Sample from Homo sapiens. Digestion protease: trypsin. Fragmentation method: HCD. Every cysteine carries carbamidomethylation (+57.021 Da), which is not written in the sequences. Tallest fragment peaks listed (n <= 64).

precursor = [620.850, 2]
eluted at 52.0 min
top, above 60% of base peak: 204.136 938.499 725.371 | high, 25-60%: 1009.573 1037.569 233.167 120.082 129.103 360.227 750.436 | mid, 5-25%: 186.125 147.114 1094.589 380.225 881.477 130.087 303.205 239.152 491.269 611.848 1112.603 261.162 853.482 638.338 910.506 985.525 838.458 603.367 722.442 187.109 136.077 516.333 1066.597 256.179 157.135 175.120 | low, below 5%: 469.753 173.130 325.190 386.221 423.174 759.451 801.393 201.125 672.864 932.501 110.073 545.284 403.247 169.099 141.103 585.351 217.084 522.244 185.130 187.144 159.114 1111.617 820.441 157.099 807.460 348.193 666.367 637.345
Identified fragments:
  147.114 y1 +K
  204.136 y2 +G
  303.205 y3 +V
  360.227 y4 +G
  491.269 y5 +M
  638.338 y6 +F
  725.371 y7 +S
  838.458 y8 +L
  985.525 y9 +F
  256.179 b2 +VR
  403.247 b3 +F
  516.333 b4 +L
  603.367 b5 +S
  750.436 b6 +F
  881.477 b7 +M
  938.499 b8 +G
  469.753 b8^2
  1037.569 b9 +V
  1094.589 b10 +G
  129.103 y1-H2O
  130.087 y1-NH3
  186.125 y2-H2O
  187.109 y2-NH3
  820.441 y8-H2O
  239.152 b2-NH3
  386.221 b3-NH3
  585.351 b5-H2O
  722.442 a6
  853.482 a7
  910.506 a8
  1009.573 a9
  1066.597 a10
  611.848 p-H2O^2
  157.099 int GV
  173.130 int LS-CO
  201.125 int LS
  233.167 int FL-CO
  261.162 int FL
  348.193 int FLS
  423.174 int SFMG
  120.082 immonium F
Proposed peptide: VRFLSFMGVGK
Assignment confidence: 99%
Modifications: none
Chemical formula: C58H93N15O13S
Intensity explained: 89%
Protein: Amyloid beta precursor protein binding family B member 2 (APBB2, Q92870)
Order taken from the database: V1-R2